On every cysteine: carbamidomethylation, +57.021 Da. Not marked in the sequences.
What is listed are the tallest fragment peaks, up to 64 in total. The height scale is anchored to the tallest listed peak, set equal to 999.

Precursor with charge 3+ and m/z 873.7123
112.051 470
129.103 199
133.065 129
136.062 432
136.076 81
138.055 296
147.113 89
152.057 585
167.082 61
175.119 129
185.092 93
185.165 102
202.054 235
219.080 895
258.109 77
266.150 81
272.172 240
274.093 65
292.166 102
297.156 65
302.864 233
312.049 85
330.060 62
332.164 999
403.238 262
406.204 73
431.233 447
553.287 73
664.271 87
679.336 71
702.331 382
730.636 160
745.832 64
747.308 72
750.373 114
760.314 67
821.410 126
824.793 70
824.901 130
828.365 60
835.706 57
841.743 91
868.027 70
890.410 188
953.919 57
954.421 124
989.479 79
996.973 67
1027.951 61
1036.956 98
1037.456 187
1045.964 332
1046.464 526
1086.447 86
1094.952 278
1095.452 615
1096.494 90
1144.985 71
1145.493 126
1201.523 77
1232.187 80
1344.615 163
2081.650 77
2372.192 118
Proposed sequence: AM[Oxidation]IVPSS[Phospho]PSKT[Phospho]PEEVSTPAEEEK [55%] or AM[Oxidation]IVPSS[Phospho]PS[Phospho]KTPEEVSTPAEEEK [20%] or AM[Oxidation]IVPSSPS[Phospho]KT[Phospho]PEEVSTPAEEEK [10%]
The doubt is over which residue is modified.
Precursor neutral mass: 2618.115 Da
Annotation (top candidate):
112.051 470 n/a
129.103 199 y1-H2O
133.065 129 n/a
136.062 432 n/a
136.076 81 n/a
138.055 296 n/a
147.113 89 y1
152.057 585 n/a
167.082 61 n/a
175.119 129 n/a
185.092 93 n/a
185.165 102 n/a
202.054 235 n/a
219.080 895 b2
258.109 77 n/a
266.150 81 n/a
272.172 240 n/a
274.093 65 n/a
292.166 102 n/a
297.156 65 n/a
302.864 233 n/a
312.049 85 n/a
330.060 62 n/a
332.164 999 b3
403.238 262 a4
406.204 73 n/a
431.233 447 b4
553.287 73 n/a
664.271 87 int(PSS[Phospho]PSK)
679.336 71 n/a
702.331 382 y6
730.636 160 n/a
745.832 64 n/a
747.308 72 n/a
750.373 114 n/a
760.314 67 n/a
821.410 126 n/a
824.793 70 n/a
824.901 130 n/a
828.365 60 n/a
835.706 57 n/a
841.743 91 n/a
868.027 70 n/a
890.410 188 y8
953.919 57 y17-H3PO4^2
954.421 124 y17-H3PO4^2 iso1
989.479 79 y9
996.973 67 n/a
1027.951 61 n/a
1036.956 98 n/a
1037.456 187 n/a
1045.964 332 y19-H3PO4^2
1046.464 526 y19-H3PO4^2 iso1
1086.447 86 y19-NH3^2
1094.952 278 y19^2
1095.452 615 y19^2 iso1
1096.494 90 n/a
1144.985 71 n/a
1145.493 126 n/a
1201.523 77 n/a
1232.187 80 n/a
1344.615 163 y12
2081.650 77 n/a
2372.192 118 n/a

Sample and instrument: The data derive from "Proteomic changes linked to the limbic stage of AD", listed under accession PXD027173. Sample from Homo sapiens. Enzymatic digestion was performed using trypsin. The measurements used Q Exactive HF as the mass spectrometer and HCD for fragmentation.